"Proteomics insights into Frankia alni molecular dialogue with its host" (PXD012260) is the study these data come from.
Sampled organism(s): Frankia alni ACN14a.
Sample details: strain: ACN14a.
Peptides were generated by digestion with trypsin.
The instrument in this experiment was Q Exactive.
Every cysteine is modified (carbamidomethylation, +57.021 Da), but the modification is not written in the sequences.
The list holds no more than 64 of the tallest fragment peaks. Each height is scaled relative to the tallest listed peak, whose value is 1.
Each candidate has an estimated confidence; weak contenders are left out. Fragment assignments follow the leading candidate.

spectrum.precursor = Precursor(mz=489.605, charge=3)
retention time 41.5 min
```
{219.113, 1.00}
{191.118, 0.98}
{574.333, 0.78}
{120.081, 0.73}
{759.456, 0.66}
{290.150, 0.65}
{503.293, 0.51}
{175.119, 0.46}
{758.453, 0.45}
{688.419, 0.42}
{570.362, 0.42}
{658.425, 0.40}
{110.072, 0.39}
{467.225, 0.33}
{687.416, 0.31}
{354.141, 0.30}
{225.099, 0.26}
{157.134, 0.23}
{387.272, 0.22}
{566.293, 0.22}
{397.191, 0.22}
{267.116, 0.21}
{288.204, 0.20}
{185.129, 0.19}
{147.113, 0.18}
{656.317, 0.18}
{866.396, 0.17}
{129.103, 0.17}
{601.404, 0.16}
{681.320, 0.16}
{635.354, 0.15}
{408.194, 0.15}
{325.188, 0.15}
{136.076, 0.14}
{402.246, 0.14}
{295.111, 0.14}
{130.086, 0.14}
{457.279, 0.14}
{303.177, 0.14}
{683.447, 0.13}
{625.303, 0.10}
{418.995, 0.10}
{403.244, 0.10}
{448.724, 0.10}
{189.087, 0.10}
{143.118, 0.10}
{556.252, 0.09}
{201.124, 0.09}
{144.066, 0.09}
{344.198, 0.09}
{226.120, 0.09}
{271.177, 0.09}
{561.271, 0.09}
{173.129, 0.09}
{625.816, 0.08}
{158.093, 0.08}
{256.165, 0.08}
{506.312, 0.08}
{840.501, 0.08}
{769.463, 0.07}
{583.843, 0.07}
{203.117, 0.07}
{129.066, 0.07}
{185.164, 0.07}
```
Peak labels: 175.119 (y1 +R), 288.204 (y2 +L), 387.272 (y3 +V), 601.404 (y5 +LT), 658.425 (y6 +G), 225.099 (b2 +SH), 354.141 (b3 +E), 467.225 (b4 +L), 566.293 (b5 +V), 681.320 (b6 +D), 866.396 (b8 +QG), 158.093 (y1-17), 271.177 (y2-17), 769.463 (y7-17), 110.072 (H immonium)
What it could be: {"SHELVDQGLTVLR": "99%"}
Modified residues: none; Elemental formula: C63H107N19O21; Bonds covered: 10 of 12; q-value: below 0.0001; Protein: Glutamate synthase, large subunit (gltB, Q0RFY3); Measured neutral mass: 1465.793 Da; Residues whose order the peaks leave open: S1-H2, L9-T10